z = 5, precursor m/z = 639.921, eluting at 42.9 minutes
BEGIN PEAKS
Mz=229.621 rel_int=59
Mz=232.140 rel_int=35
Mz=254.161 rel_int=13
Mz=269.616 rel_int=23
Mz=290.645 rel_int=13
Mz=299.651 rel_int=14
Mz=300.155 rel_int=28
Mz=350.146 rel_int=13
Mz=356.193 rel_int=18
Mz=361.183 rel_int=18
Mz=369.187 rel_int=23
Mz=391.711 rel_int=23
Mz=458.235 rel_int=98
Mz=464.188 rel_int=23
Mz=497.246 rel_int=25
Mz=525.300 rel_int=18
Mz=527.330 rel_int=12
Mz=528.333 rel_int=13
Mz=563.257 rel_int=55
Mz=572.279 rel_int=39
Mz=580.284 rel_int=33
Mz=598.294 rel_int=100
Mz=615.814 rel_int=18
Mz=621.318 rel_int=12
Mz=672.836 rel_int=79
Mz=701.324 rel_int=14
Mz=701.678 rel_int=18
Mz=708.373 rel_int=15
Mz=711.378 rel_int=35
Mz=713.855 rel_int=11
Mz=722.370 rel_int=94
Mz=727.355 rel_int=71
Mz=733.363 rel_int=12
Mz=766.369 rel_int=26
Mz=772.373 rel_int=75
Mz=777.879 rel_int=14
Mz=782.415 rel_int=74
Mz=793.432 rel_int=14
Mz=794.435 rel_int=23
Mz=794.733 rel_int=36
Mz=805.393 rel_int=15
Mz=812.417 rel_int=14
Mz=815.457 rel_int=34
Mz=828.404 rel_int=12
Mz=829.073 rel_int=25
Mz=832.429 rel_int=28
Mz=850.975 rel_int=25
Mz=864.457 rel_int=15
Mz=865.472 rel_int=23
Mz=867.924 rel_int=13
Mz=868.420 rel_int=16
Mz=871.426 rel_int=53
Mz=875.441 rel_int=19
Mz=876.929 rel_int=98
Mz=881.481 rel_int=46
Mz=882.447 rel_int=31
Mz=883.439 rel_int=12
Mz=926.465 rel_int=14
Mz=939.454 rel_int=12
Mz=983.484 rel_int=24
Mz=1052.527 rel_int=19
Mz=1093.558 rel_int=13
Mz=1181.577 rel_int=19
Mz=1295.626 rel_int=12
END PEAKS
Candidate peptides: {"RPDQTIAVPDHNVPTTPDRVN[Deamidated]GIENPEGR": "very high, 98%"}
Modifications: deamidation on N21
Elemental formula: C134H215N43O48
Theoretical neutral mass: 3194.5705 Da
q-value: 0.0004
Source protein: 3-isopropylmalate dehydratase large subunit (leuC, A1B513)
Protein's organism: Paracoccus denitrificans
Precursor neutral mass: 3194.569 Da
Fragment ions:
y2 232.140
y3 361.183
y4 458.235
y4++ 229.621
y5 572.279
y6 701.324
y8 871.426
y11++ 621.318
y13++ 727.355
y14++ 777.879
y15++ 828.404
y16++ 876.929
y17++ 926.465
y18++ 983.484
y19+++ 701.678
y21+++ 772.373
y22+++ 805.393
y23+++ 829.073
b2 254.161
b3 369.187
b4 497.246
b5 598.294
b5++ 299.651
b6 711.378
b6++ 356.193
b7 782.415
b7++ 391.711
b8 881.481
b10 1093.558
b11++ 615.814
b12++ 672.836
b13++ 722.370
b22+++ 794.733
b23+++ 832.429
b24+++ 875.441
y16-H2O++ 867.924
y16-NH3++ 868.420
b5-H2O 580.284
b5-H2O++ 290.645
b8-NH3 864.457
b13-NH3++ 713.855
b15-H2O++ 812.417
internal-PTT 300.155
internal-PDH 350.146
internal-PDHN 464.188
internal-PDHNV 563.257

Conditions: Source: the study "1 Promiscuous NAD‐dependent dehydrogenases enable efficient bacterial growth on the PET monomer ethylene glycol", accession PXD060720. Source organism: Paracoccus denitrificans SD1. Sample conditions: material: cells. Digestion enzyme: trypsin. The instrument in this experiment was Orbitrap Exploris 480; ions were fragmented by HCD.